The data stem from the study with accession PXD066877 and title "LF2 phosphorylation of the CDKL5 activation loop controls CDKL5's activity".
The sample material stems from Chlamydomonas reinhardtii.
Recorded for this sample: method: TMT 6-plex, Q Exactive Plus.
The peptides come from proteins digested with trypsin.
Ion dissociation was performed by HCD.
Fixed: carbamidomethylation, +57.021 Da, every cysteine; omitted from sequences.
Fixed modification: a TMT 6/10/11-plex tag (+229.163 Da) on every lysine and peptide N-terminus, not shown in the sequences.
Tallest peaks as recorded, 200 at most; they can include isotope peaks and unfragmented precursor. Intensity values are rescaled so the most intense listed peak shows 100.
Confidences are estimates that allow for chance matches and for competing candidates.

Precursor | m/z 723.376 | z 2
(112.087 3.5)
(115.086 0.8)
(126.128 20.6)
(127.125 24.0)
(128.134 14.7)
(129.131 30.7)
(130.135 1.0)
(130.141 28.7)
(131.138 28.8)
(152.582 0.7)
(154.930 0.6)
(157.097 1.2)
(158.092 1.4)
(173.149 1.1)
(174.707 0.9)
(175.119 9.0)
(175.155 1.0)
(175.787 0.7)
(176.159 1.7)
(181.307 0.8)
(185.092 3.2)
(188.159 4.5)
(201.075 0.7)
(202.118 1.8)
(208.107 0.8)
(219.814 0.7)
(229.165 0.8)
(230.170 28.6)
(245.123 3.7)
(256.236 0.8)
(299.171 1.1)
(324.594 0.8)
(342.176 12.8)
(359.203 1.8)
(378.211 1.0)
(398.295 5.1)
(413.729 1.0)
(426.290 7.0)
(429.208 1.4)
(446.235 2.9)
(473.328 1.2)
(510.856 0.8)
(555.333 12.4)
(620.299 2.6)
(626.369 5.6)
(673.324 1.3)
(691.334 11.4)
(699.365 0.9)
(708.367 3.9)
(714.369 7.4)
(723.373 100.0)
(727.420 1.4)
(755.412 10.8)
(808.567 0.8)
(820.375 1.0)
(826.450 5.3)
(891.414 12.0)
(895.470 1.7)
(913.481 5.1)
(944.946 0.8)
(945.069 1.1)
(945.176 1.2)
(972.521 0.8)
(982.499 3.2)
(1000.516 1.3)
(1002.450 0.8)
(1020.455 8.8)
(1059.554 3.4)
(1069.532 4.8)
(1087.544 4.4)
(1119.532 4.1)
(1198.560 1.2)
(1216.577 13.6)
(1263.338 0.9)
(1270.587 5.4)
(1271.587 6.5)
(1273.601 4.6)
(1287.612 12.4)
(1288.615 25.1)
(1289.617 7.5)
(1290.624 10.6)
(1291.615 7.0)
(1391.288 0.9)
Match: PVEAEASSSPSR, 99%
Mods: only the fixed ones | Elemental formula: C57[13C]4H101N16[15N]O23 | Intensity explained: 77% | Protein: Leucine-rich repeat-containing protein 51 (CHLRE_03g174250v5, A8IE76) | Protein positions: 2-13 | Residues whose order the peaks leave open: P10-S11
Matched peaks:
m/z 112.087: imm(R-NH3)
m/z 126.128: reporter
m/z 127.125: reporter
m/z 128.134: reporter
m/z 129.131: reporter
m/z 130.135: reporter
m/z 130.141: reporter
m/z 131.138: reporter
m/z 157.097: internal SP-CO
m/z 158.092: y1-NH3
m/z 175.119: y1
m/z 185.092: internal SP
m/z 230.170: whole tag
m/z 245.123: y2-NH3
m/z 342.176: y3-NH3
m/z 359.203: y3
m/z 398.295: a2
m/z 426.290: b2
m/z 429.208: y4-NH3
m/z 446.235: y4
m/z 555.333: b3
m/z 620.299: y6
m/z 626.369: b4
m/z 673.324: y7-H2O
m/z 691.334: y7
m/z 714.369: p-H2O++
m/z 723.373: p++
m/z 727.420: a5
m/z 755.412: b5
m/z 820.375: y8
m/z 826.450: b6
m/z 891.414: y9
m/z 895.470: b7-H2O
m/z 913.481: b7
m/z 972.521: a8
m/z 982.499: b8-H2O
m/z 1000.516: b8
m/z 1002.450: y10-H2O
m/z 1020.455: y10
m/z 1059.554: a9
m/z 1069.532: b9-H2O
m/z 1087.544: b9
m/z 1119.532: y11